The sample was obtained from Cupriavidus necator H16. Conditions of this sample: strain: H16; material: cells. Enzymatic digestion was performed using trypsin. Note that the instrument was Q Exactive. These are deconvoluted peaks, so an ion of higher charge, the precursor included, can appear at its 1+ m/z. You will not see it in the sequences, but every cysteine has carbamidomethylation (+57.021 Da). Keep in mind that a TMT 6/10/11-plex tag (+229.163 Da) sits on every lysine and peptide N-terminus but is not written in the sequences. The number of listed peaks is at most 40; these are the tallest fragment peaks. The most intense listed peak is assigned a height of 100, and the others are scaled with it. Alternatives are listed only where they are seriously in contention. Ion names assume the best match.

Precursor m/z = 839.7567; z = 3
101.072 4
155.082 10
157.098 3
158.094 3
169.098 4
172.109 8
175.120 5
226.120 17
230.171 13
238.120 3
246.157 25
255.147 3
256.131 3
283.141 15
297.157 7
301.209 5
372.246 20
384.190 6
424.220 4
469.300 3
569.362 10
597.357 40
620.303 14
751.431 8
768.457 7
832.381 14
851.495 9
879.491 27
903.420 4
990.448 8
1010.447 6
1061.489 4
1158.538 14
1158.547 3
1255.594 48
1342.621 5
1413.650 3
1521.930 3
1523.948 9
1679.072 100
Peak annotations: {"101.072": "imm Q", "155.082": "internal PG", "158.094": "y1-NH3", "169.098": "internal AP", "175.120": "y1", "226.120": "internal PQ", "230.171": "tag ion", "238.120": "internal ASP-H2O", "246.157": "y2", "256.131": "internal ASP", "283.141": "internal QPG", "297.157": "internal APQ", "301.209": "b1", "372.246": "b2", "384.190": "internal PGAAS", "424.220": "internal PPASA", "469.300": "b3", "569.362": "a4", "597.357": "b4", "620.303": "y6", "751.431": "b6", "832.381": "y8", "851.495": "a7", "879.491": "b7", "903.420": "y9", "990.448": "y10", "1061.489": "y11", "1158.538": "y12", "1255.594": "y13", "1342.621": "y14", "1413.650": "y15"}
Proposed sequence: AAPQPGQPGAASPPASAPDASTDAR, probability 0.99
Theoretical neutral mass: 2516.2458 Da
Mass error: +1.0 ppm
Intensity explained: 71%
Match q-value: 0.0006
Protein: Protein HflK (hflC2, Q0K969)
Residues: 416-440
Taxon: Cupriavidus necator
Order not shown by the fragments: P5-G6, P8-A10, P18-D19, A20-D23